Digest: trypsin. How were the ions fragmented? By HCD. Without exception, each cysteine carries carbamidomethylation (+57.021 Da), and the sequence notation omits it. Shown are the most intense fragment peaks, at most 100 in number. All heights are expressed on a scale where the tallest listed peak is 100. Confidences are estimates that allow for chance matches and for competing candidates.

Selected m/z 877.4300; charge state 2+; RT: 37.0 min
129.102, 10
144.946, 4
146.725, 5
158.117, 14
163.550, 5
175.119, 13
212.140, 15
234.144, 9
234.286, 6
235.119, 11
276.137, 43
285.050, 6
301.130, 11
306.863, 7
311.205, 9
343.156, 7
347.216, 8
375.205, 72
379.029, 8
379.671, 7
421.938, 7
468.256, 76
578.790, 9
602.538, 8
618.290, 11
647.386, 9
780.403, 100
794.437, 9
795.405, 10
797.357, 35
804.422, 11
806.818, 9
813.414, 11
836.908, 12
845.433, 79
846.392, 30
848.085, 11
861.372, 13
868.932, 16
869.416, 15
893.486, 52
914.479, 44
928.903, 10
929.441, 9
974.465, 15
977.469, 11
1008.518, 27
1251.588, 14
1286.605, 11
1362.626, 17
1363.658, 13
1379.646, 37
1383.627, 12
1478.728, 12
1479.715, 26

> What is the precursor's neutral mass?
The expression (m/z − 1.00728) × 2 evaluates to 1752.845 Da.

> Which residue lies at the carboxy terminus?
Lysine, K.

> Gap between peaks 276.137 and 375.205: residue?
The peaks are 99.068 apart, matching valine (V) with residue mass 99.068.

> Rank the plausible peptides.
M[Oxidation]KVQDQDLPNTPHSK
Probability: 99%

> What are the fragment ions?
y1-H2O+ at 129.10, b2-CH4SO+ at 212.14, y2+ at 234.14, internal PH at 235.12, b2+ at 276.14, b3-CH4SO+ at 311.21, a3+ at 347.22, b3+ at 375.21, y4+ at 468.26, b5+ at 618.29, y7+ at 780.40, y14-NH3++ at 795.41, prec-CH4SO++ at 845.43, b7+ at 861.37, prec-NH3++ at 868.93, y8+ at 893.49, b8+ at 974.47, y9+ at 1008.52, y11+ at 1251.59, b11+ at 1286.61, y12-NH3+ at 1362.63, y12+ at 1379.65, y13+ at 1478.73

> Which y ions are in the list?
y2, y4, y7, y8, y9, y11, y12 and y13.